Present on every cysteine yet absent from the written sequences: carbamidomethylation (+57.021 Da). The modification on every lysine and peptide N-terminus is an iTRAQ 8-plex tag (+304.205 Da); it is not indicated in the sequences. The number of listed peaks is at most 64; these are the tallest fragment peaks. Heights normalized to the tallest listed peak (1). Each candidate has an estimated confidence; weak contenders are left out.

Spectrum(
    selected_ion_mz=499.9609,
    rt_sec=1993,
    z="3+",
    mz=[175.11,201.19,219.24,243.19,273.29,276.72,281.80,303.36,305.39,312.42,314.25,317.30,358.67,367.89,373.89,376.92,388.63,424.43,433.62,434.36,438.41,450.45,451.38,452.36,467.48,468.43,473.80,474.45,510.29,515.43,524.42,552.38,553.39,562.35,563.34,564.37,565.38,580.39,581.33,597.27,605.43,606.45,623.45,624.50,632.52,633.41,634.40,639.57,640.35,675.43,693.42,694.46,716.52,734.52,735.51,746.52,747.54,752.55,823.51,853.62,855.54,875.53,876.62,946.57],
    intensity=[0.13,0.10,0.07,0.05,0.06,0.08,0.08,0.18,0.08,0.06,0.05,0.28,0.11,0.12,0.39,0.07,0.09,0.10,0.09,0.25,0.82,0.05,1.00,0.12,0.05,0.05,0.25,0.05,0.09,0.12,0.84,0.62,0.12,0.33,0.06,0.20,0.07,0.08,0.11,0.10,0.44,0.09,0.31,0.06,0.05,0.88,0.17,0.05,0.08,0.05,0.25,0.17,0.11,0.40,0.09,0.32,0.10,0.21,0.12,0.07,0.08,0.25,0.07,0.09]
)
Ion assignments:
451.38: y1+ +K
552.38: y2+ +T
276.72: y2++
623.45: y3+ +A
312.42: y3++
752.55: y4+ +E
376.92: y4++
433.62: y5++ +L
562.35: b2+ +EQ
633.41: b3+ +A
746.52: b4+ +L
373.89: b4++
875.53: b5+ +E
438.41: b5++
946.57: b6+ +A
473.80: b6++
524.42: b7++ +T
367.89: y4-H2O++
424.43: y5-H2O++
515.43: b7-H2O++
605.43: a3+
434.36: b1+ or y1-NH3+
452.36: y1+ M+1
553.39: y2+ M+1
563.34: b2+ M+1
624.50: y3+ M+1
634.40: b3+ M+1
747.54: b4+ M+1
876.62: b5+ M+1
Top hit: EQALEATK (99%)
Modified residues: only the fixed ones; Chemical formula: C51[13C]14H112N16[15N]2O21; Precursor mass error: -3.4 ppm; Intensity explained: 69%; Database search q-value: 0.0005; Protein match: Rhotekin (Rtkn, Q6V7V2); Position in protein: 53-60; Residues the ladder does not order: E1-Q2

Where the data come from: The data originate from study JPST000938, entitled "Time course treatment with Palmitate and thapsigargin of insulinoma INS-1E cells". Biological source: Rattus rattus. Proteolytic enzyme: trypsin. Fragment spectra were generated by CID and measured on LTQ Orbitrap Velos. Fragment m/z values are accurate only to about 0.5.